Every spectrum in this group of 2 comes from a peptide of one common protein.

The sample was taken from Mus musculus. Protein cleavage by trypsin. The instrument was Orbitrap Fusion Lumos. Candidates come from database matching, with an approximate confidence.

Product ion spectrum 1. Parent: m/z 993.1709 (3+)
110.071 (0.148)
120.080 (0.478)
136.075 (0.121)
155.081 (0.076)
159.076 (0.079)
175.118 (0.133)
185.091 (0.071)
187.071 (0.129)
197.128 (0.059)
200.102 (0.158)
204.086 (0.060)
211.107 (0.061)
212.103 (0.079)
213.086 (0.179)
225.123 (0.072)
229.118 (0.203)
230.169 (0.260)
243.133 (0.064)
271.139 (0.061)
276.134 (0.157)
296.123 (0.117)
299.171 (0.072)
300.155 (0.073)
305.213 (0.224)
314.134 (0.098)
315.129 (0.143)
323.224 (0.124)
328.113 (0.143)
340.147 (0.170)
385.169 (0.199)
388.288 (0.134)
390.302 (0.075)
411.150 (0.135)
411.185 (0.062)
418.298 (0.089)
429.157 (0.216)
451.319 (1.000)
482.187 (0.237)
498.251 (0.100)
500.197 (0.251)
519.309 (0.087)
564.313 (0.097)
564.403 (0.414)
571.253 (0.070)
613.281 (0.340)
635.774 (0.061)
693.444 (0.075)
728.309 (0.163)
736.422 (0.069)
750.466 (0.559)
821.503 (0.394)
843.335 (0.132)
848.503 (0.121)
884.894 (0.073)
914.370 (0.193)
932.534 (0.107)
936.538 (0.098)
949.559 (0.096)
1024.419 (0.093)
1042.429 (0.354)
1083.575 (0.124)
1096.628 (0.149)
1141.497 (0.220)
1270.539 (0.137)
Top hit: DPDTAIDDAQVELDAQALFQAGELK[TMTpro] [near certain]
Peak labels: 451.319 -> y1 | 750.466 -> y4 | 120.080 -> Imm-F | 564.403 -> y2 | 821.503 -> y5 | 1042.429 -> b10 | 613.281 -> b6 | 500.197 -> b5 | 482.187 -> b5-H2O | 305.213 -> whole tag | 1141.497 -> b11 | 429.157 -> b4 | 229.118 -> int(ID) | 385.169 -> int(PDTA) | 914.370 -> b9 | 213.086 -> b2 | 728.309 -> b7 | 200.102 -> int(AQ) | 276.134 -> int(FQ) | 1096.628 -> y7 | 328.113 -> b3 | 315.129 -> int(DAQ) | 1270.539 -> b12 | 411.150 -> b4-H2O | 843.335 -> b8 | 187.071 -> int(DA) | 296.123 -> int(PDT-H2O) | 932.534 -> y6-NH3 | 498.251 -> int(PDTAI) | 314.134 -> int(PDT) | 949.559 -> y6 | 1024.419 -> b10-H2O | 159.076 -> int(DA-CO) | 693.444 -> y3 | 300.155 -> int(AID) | 299.171 -> int(AQV) | 225.123 -> int(EL-H2O) | 185.091 -> a2 | 243.133 -> int(EL) | 271.139 -> int(AQA)

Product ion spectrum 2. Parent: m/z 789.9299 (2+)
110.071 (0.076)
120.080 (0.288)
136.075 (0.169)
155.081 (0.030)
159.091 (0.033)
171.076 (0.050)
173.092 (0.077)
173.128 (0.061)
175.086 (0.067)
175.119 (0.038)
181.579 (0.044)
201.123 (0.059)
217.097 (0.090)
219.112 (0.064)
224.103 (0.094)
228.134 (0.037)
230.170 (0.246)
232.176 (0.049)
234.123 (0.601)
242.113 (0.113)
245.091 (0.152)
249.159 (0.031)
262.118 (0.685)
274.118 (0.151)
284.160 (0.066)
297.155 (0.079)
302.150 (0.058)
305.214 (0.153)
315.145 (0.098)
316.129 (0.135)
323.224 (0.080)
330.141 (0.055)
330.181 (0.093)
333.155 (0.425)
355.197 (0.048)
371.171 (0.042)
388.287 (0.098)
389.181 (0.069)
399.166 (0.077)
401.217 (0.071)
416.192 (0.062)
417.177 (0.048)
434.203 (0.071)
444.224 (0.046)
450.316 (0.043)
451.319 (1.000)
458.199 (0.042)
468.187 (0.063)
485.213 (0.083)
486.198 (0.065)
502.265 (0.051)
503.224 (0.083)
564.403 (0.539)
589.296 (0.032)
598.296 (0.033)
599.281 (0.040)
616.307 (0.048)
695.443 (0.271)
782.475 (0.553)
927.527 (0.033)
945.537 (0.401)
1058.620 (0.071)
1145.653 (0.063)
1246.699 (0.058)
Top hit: NFATSLYSMIK[TMTpro] [near certain]
Peak labels: 451.319 -> y1 | 262.118 -> b2 | 234.123 -> a2 | 782.475 -> y4 | 564.403 -> y2 | 333.155 -> b3 | 945.537 -> y5 | 120.080 -> Imm-F | 695.443 -> y3 | 136.075 -> Imm-Y | 305.214 -> whole tag | 245.091 -> b2-NH3 | 316.129 -> b3-NH3 | 315.145 -> b3-H2O | 503.224 -> b5-H2O | 173.092 -> int(AT) | 434.203 -> b4 | 1058.620 -> y6 | 219.112 -> int(FA) | 1145.653 -> y7 | 416.192 -> b4-H2O | 173.128 -> int(SL-CO) | 201.123 -> int(SL) | 1246.699 -> y8 | 417.177 -> b4-NH3 | 616.307 -> b6-H2O | 927.527 -> y5-H2O | 155.081 -> int(AT-H2O)

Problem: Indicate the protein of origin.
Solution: Annexin A5 (Anxa5, P48036).

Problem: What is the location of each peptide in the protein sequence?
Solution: DPDTAIDDAQVELDAQALFQAGELK (160-184), NFATSLYSMIK (289-299).

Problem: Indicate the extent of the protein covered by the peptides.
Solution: Together they cover 36 out of 319 residues (11%).